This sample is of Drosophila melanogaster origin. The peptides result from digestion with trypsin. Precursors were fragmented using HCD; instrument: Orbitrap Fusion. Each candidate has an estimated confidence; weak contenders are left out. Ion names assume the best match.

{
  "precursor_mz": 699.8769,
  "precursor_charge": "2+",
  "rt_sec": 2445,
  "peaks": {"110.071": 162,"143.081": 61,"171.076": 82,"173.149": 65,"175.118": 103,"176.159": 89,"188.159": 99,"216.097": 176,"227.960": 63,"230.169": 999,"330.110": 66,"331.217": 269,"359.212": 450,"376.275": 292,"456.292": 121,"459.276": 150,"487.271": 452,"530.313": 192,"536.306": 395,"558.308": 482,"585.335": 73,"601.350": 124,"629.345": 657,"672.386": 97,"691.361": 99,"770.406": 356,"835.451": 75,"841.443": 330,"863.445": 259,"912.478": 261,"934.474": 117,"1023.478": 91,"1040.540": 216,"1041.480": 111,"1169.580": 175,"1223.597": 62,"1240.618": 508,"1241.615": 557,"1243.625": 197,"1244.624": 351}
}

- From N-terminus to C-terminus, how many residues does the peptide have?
  It has 8 residues.

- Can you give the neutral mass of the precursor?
  That works out to 1397.739 Da: (m/z − 1.00728) × 2.

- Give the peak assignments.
  376.275 → y1
536.306 → y2
770.406 → y4
841.443 → y5
912.478 → y6
1040.540 → y7
359.212 → b1
487.271 → b2
558.308 → b3
629.345 → b4
863.445 → b6
1023.478 → b7
331.217 → a1
459.276 → a2
530.313 → a3
601.350 → a4
835.451 → a6
691.361 → p-NH3^2+
143.081 → internal AA
230.169 → intact tag

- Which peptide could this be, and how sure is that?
  (tmt)-EQAAAYC(cam)K(tmt)
How sure: secure, 99%

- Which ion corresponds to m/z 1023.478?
  The ion b7 accounts for m/z 1023.478: the first 7 residues (EQAAAYC), charge 1+.

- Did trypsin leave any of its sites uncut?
  No, none.

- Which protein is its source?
  Inactive selenide, water dikinase-like protein (Sps1, O18373), residues 353 to 360.